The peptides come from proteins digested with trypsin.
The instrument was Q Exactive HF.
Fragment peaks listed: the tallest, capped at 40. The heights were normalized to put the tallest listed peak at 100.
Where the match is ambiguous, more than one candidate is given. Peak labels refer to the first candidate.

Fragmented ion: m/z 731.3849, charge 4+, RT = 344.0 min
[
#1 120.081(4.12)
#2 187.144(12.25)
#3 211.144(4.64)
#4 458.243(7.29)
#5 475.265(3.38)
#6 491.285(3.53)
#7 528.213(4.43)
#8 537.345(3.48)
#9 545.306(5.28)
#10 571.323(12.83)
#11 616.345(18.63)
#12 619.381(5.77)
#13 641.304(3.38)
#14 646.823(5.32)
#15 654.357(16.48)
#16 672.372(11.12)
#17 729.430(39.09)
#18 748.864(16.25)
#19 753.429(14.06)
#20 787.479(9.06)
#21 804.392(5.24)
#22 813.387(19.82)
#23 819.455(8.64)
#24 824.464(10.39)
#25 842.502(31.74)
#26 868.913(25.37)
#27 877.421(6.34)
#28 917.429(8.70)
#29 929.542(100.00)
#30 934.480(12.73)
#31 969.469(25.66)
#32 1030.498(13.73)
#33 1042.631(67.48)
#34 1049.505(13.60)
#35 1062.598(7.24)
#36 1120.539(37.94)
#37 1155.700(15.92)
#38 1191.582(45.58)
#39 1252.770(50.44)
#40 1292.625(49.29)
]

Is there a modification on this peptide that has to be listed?
No, none.

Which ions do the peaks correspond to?
* 120.081 = immonium F
* 187.144 = a2
* 211.144 = int(LP)
* 491.285 = y4
* 571.323 = int(PVFNL)
* 619.381 = y5
* 646.823 = y12^2
* 654.357 = b6-18
* 672.372 = b6
* 748.864 = y14^2
* 804.392 = y15-18^2
* 813.387 = y15^2
* 819.455 = y7
* 868.913 = y16-17^2
* 877.421 = y16^2
* 934.480 = y8
* 969.469 = y18^2
* 1049.505 = y9
* 1120.539 = y10
* 1191.582 = y11
* 1292.625 = y12

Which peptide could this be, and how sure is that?
TLPVFNLTVALQEGFTAADDAEKDKTK, probability 99%

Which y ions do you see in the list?
y4, y5, y7, y8, y9, y10, y11, y12, y14, y15, y16 and y18.

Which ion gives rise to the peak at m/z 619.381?
m/z 619.381 is due to y5, that is, the last 5 residues (KDKTK), charge 1+.

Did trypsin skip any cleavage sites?
The missed-cleavage count is 2, with no cut after K23 and K25.